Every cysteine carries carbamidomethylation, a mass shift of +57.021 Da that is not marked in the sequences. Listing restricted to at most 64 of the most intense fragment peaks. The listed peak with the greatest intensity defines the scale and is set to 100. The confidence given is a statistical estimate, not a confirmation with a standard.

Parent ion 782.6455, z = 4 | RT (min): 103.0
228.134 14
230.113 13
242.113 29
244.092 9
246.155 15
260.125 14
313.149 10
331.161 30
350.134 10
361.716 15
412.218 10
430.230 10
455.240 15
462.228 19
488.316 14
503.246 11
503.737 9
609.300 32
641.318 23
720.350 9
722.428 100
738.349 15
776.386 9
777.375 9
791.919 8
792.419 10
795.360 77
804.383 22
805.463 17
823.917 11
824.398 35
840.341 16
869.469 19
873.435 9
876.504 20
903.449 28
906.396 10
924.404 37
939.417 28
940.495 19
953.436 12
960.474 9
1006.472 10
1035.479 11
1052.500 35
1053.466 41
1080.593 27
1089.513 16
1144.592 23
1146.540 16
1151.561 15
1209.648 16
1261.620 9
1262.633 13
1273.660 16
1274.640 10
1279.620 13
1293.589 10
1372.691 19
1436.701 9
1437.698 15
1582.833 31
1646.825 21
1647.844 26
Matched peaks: y4+ (488.316), y6+ +PH (722.428), y6++ (361.716), y7+ +M[Oxidation] (869.469), y8+ +A (940.495), y10+ +GF (1144.592), y11+ +E (1273.660), y12+ +Y (1436.701), y14+ +PI (1646.825), y14++ (823.917), b3+ +TTG (260.125), b4+ +A (331.161), b5+ +V (430.230), y7-CH4SO+ (805.463), y8-CH4SO+ (876.504), y10-CH4SO+ (1080.593), y12-CH4SO+ (1372.691), y14-CH4SO+ (1582.833), y14-CH4SO++ (791.919), b3-H2O+ (242.113), b4-H2O+ (313.149), b5-H2O+ (412.218), b14-H2O+ (1293.589), internal GAV (228.134), internal TGA (230.113), internal YEG (350.134), internal PIYE (503.246), y14-CH4SO++ 13C (792.419), y12+ 13C (1437.698)
Peptide call: TTGAVLDSGDGVTHAVPIYEGFAM[Oxidation]PHSIIR - probable, 90%
Modifications: oxidation on M24; Calculated mass: 3126.5444 Da; Matched intensity: 45%; Bond coverage: 11 of 29; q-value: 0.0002; Protein: ACTR1 (MEDL_5321, A0A8S3Q404); Protein positions: 154-183; Taxon: Mytilus edulis; Order not shown by the fragments: T1-G3, L6-V16, P17-I18, G21-F22, P25-H26, S27-R30
Apparently also in the isolation window: AFVHWYVGEGM[Oxidation]EEGEFSEAR, 3+, precursor 782.68. Ions: y2+ (246.155), b4+ (455.240), y4+ (462.228), y5+ (609.300), b5+ (641.318), y7+ (795.360), b6+ (804.383), b7+ (903.449), y8+ (924.404), b8+ (960.474), b9+ (1089.513), b10+ (1146.540)

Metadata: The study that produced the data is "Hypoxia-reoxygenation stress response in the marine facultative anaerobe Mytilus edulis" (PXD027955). The sample was obtained from Mytilus edulis. Digestive gland mitochondria; Pro-Q Diamond phosphoprotein enrichment; short SDS-PAGE, in-gel reduction, alkylation, trypsin digestion, StageTip cleanup; nano-LC reversed phase ESI-MS/MS on Q Exactive Plus, label-free. The sample: material: digestive gland mitochondria; extract: phosphoprotein enrichment; treatment: normoxic control. The proteins had been digested by trypsin.